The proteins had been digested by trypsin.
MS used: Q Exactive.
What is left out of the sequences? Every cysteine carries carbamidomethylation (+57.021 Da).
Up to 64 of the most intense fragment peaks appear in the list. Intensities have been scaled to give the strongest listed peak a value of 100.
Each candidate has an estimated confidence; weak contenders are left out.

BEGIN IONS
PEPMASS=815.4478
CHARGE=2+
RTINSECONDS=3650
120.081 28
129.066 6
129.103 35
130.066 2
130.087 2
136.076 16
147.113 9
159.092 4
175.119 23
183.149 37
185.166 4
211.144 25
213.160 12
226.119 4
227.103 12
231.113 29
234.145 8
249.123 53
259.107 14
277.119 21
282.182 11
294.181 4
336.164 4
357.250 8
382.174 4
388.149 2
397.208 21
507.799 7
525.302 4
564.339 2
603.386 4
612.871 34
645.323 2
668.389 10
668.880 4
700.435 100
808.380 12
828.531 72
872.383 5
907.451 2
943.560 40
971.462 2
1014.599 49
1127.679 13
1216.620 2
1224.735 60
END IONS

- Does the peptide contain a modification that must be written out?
  Modifications to report: none.

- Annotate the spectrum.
  y1 +R (175.119), y5 (603.386), y6 +P (700.435), y7 +K (828.531), y8 +D (943.560), y9 +A (1014.599), y9++ (507.799), y10 +L (1127.679), y10++ (564.339), y11 +P (1224.735), y11++ (612.871), b2 +EF (277.119), y12-H2O++ (668.389), y12-NH3++ (668.880), b2-H2O (259.107), b3-H2O (388.149), a2 (249.123), internal PL-CO (183.149), internal PL (211.144), internal EP (227.103), internal PLA (282.182), internal PLAD (397.208), internal PLADK (525.302), imm(F) (120.081)

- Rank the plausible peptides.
  EFEPLADKPTLTLR
Est. probability: 0.99

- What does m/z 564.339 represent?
  Ion: y10++. m/z: 564.339. Corresponds to the last 10 residues (LADKPTLTLR), charge 2+.

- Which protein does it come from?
  non-specific serine/threonine protein kinase (AT9943_LOCUS3650, A0A7G2E038), residues 1345 to 1358 (not unique: other genes encoding it, 4).

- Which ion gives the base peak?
  Assignment for m/z 700.435: y6, i.e. the last 6 residues (PTLTLR), charge 1+.